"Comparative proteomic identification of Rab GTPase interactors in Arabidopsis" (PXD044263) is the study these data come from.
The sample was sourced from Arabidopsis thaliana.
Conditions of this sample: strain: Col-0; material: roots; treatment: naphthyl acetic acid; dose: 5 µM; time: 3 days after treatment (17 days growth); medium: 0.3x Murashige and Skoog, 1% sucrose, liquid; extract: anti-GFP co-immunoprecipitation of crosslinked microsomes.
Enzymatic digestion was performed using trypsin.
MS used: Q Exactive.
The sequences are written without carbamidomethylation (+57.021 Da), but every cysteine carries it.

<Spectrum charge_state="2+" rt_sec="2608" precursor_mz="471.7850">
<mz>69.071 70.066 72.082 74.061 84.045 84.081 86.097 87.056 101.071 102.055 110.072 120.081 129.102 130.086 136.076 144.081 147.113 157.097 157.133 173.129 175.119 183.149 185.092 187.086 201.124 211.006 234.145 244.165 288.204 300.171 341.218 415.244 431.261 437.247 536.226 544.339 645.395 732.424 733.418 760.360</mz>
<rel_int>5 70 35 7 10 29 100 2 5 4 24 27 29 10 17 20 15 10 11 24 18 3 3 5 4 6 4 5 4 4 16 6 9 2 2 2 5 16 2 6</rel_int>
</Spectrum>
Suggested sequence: IPSTLGNIK
Probability: 40%
Other contenders: IPSTIGNLK (40%); IPSTLGNLK (15%)
Observed mass: 941.555 Da
Matched peaks, assuming the first: immonium L/I (86.097); immonium P (70.066); immonium K-NH3 (84.081); y1-H2O (129.102); y7 (732.424); y1 (147.113); y1-NH3 (130.086); int(PS-CO) (157.097); y4 (431.261); immonium T (74.061); y8²⁺ (415.244); y6 (645.395); int(PS) (185.092); a2 (183.149); y5 (544.339); immonium N (87.056)